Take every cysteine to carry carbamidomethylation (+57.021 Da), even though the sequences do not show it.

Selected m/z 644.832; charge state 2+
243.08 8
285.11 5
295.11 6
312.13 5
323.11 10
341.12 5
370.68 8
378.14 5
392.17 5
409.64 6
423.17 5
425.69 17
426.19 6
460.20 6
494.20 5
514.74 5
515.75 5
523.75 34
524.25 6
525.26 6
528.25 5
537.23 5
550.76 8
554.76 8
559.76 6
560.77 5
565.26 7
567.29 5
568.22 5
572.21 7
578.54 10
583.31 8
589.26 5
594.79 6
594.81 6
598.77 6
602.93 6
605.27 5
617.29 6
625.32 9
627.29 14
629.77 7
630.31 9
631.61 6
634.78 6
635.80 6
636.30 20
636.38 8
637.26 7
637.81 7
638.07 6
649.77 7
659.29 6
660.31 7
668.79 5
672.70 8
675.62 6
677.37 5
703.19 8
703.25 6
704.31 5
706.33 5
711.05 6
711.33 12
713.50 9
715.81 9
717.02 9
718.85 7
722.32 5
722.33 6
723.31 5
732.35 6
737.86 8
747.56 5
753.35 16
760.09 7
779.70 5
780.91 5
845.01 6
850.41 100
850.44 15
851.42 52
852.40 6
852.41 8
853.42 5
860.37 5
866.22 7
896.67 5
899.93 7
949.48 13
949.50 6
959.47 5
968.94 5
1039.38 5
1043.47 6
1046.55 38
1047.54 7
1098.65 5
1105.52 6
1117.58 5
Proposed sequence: GNAPVPNAHFHK, probability 98%
Modified residues: none
Formula: C58H85N19O15
Backbone bonds with an ion: 6 of 11
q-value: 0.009
Precursor neutral mass: 1287.649 Da
What each peak is:
850.41 y7
1046.55 y9
523.75 y9 2+
425.69 y7 2+
753.35 y6
949.48 y8
323.11 b4-NH3
243.08 b3
1047.54 y9 isotope
568.22 y4
1117.58 y10
312.13 a4

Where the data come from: Species of origin: Euglena gracilis. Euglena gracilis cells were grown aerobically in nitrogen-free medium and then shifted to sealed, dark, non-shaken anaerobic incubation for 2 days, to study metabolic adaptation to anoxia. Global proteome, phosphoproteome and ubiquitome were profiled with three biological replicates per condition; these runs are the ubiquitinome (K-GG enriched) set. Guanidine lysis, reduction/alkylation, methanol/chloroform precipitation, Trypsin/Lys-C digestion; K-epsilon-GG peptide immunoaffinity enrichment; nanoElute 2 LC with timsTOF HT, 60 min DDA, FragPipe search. Recorded for this sample: strain: NIES-48; material: cells; treatment: anaerobic (sealed, dark, no shaking, 2 days); medium: nitrogen-free modified Cramer-Myers medium pH 3.5; extract: K-epsilon-GG ubiquitin remnant peptide enrichment; method: timsTOF HT, 60 min gradient, DDA. Digestion protease: trypsin. The fragment scans are low resolution (about ±0.5 m/z).